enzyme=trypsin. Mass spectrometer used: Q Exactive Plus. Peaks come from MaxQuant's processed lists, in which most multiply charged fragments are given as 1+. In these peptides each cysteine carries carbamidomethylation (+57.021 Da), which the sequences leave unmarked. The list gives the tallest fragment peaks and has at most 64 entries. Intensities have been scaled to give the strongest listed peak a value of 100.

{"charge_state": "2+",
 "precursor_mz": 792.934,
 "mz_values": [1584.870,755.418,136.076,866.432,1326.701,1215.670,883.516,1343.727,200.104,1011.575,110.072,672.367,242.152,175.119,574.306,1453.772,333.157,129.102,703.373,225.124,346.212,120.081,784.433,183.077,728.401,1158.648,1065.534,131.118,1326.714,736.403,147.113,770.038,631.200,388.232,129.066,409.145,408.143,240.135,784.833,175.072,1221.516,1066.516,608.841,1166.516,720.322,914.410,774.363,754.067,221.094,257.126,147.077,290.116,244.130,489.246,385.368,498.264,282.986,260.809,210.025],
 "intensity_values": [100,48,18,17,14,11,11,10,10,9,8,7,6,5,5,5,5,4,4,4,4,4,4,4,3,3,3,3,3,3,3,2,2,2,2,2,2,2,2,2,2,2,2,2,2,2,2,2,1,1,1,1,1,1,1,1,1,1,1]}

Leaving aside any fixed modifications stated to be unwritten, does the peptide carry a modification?
Nope.

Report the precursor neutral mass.
From (m/z − 1.00728) × 2 we get 1583.853 Da.

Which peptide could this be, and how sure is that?
LQQGFQKPAQAVNR, probability 0.99

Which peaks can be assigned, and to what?
y1 = 175.119 | y3 = 388.232 | y7 = 755.418 | y8 = 883.516 | y9 = 1011.575 | y10 = 1158.648 | y11 = 1215.670 | y12 = 1343.727 | y12^2 = 672.367 | y13^2 = 736.403 | b2 = 242.152 | b5 = 574.306 | y12-NH3 = 1326.701 | b2-NH3 = 225.124 | parent-NH3^2 = 784.433 | parent = 1584.870 | int(QGF) = 333.157 | imm F = 120.081

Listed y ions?
y1, y3, y7, y8, y9, y10, y11, y12 and y13.

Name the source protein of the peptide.
Translation initiation factor IF-2 (infB, Q9ZF25), residues 302 to 315 (shared; other genes: 1).

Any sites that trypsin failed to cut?
Zero missed sites.